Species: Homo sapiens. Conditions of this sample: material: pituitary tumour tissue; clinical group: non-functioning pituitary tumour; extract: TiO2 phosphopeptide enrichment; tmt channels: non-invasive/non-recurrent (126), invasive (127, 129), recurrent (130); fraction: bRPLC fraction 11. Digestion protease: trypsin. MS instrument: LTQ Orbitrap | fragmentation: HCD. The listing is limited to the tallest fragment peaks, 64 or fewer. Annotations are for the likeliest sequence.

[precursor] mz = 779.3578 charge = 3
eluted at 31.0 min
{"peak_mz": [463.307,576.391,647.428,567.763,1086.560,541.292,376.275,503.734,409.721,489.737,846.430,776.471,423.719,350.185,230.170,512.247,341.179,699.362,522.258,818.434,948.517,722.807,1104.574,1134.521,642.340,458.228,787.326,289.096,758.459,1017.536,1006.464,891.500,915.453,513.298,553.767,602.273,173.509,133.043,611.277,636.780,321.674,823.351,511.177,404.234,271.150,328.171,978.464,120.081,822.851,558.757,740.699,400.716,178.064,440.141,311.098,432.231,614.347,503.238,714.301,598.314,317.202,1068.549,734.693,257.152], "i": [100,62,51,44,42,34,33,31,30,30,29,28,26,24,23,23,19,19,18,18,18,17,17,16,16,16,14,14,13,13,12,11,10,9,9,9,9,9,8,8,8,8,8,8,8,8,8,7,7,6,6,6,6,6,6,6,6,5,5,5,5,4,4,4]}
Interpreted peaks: [(376.275, "y1"), (463.307, "y2"), (576.391, "y3"), (647.428, "y4"), (776.471, "y5"), (891.500, "y6"), (948.517, "y7"), (317.202, "b1"), (404.234, "b2"), (541.292, "b3"), (271.150, "b3 2+"), (642.340, "b4"), (321.674, "b4 2+"), (699.362, "b5"), (350.185, "b5 2+"), (846.430, "b6"), (423.719, "b6 2+"), (1006.464, "b7"), (503.734, "b7 2+"), (1134.521, "b8"), (567.763, "b8 2+"), (611.277, "b9 2+"), (758.459, "y5-H2O"), (1017.536, "y8-H3PO4"), (1104.574, "y9-H3PO4"), (341.179, "b5-H2O 2+"), (558.757, "b8-H2O 2+"), (602.273, "b9-H2O 2+"), (513.298, "a3"), (614.347, "a4"), (818.434, "a6"), (978.464, "a7"), (289.096, "int C[Carbamidomethyl]Q"), (120.081, "immonium F"), (133.043, "immonium C(cam)"), (230.170, "whole tag")]
Best match: [TMT6plex]-SSHTGFC[Carbamidomethyl]QSS[Phospho]GDEALSK[TMT6plex]
Confidence: moderate, 80%
Close rivals: [TMT6plex]-SSHTGFC[Carbamidomethyl]QS[Phospho]SGDEALSK[TMT6plex] (very low, 15%)
Localization is not certain.
From protein: Transcriptional regulator ATRX (ATRX, P46100)
Protein positions: 1236-1252
Organism: Homo sapiens
Neutral mass: 2335.052 Da